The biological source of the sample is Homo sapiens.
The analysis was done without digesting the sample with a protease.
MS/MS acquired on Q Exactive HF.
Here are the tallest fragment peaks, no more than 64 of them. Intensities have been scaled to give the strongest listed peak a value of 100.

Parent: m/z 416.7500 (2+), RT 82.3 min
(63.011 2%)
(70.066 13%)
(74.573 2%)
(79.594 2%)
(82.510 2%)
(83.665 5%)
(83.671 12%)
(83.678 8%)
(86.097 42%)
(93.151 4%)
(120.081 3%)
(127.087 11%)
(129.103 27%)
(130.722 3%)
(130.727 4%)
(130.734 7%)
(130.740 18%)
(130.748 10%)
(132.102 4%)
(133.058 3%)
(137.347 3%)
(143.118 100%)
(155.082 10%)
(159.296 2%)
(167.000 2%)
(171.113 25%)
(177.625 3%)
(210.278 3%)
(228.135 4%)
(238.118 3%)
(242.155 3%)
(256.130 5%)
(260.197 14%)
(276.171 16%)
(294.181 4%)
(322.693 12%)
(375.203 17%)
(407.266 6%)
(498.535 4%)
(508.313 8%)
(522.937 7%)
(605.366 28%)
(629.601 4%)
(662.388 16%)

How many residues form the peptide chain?
It contains 8 residues.

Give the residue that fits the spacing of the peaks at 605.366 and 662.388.
The distance between the peaks is 57.022, which fits the residue mass of glycine (G), 57.021.

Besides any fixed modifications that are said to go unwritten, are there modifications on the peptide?
The answer is no.

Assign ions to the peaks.
* 143.118 = a2
* 86.097 = imm L/I
* 605.366 = y5
* 171.113 = b2
* 662.388 = y6
* 276.171 = int. FK
* 260.197 = y2
* 70.066 = imm P
* 322.693 = y6-H2O 2+
* 127.087 = int. GP-CO
* 155.082 = int. GP
* 508.313 = y4
* 407.266 = y3
* 256.130 = int. GPT
* 132.102 = y1
* 294.181 = y5-H2O 2+
* 228.135 = b3
* 120.081 = imm F
* 238.118 = int. GPT-H2O

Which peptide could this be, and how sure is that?
GLGPTFKL
ID confidence: very strong

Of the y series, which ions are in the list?
y1, y2, y3, y4, y5 and y6.

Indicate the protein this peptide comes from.
BBSome complex member BBS1 (BBS1, Q8NFJ9), residues 494 to 501.